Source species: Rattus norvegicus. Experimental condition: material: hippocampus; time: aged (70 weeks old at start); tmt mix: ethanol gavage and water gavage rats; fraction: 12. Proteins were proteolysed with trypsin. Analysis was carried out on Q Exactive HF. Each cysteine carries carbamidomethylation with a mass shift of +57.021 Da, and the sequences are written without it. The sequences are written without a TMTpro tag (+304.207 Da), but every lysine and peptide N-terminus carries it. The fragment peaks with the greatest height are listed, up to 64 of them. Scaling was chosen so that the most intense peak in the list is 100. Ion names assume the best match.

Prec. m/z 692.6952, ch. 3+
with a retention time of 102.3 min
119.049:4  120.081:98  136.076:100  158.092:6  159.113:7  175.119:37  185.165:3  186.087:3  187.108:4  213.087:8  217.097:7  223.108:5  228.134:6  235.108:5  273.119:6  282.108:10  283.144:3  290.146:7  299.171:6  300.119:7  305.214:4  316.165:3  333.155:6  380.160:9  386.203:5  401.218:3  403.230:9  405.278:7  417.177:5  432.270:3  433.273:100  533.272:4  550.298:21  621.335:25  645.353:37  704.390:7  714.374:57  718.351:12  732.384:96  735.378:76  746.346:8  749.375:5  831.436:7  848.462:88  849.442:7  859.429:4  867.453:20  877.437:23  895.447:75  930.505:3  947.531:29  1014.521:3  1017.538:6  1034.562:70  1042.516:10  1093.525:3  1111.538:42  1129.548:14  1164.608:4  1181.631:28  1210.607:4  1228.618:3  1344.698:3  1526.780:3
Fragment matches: 175.12 y1 +R; 290.15 y2 +D; 403.23 y3 +L; 550.30 y4 +F; 621.34 y5 +A; 735.38 y6 +N; 848.46 y7 +L; 947.53 y8 +V; 1034.56 y9 +S; 1181.63 y10 +F; 1344.70 y11 +Y; 433.27 b1 +Q; 645.35 b3 +PD; 732.38 b4 +S; 895.45 b5 +Y; 1042.52 b6 +F; 1129.55 b7 +S; 1228.62 b8 +V; 1526.78 b11 +LNA; 158.09 y1-17; 273.12 y2-17; 386.20 y3-17; 533.27 y4-17; 718.35 y6-17; 831.44 y7-17; 930.51 y8-17; 1017.54 y9-17; 1164.61 y10-17; 714.37 b4-18; 877.44 b5-18; 1111.54 b7-18; 1210.61 b8-18; 405.28 a1; 704.39 a4; 867.45 a5; 1014.52 a6; 159.11 internal-SV-28; 186.09 internal-NA; 187.11 internal-SV; 213.09 internal-PD; 217.10 internal-FS-18; 228.13 internal-LN; 235.11 internal-FS; 282.11 internal-PDS-18; 299.17 internal-LNA; 300.12 internal-PDS; 333.16 internal-NAF; 120.08 Imm-F; 136.08 Imm-Y; 305.21 whole tag
Proposed peptides:
  QPDSYFSVLNAFLDR | secure
Modifications: only the fixed ones
Formula: C89[13C]7H143N21[15N]2O28
Intensity explained: 95%
Bond coverage: 13 of 14
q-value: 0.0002
Taxon: Rattus norvegicus
Precursor neutral mass: 2075.064 Da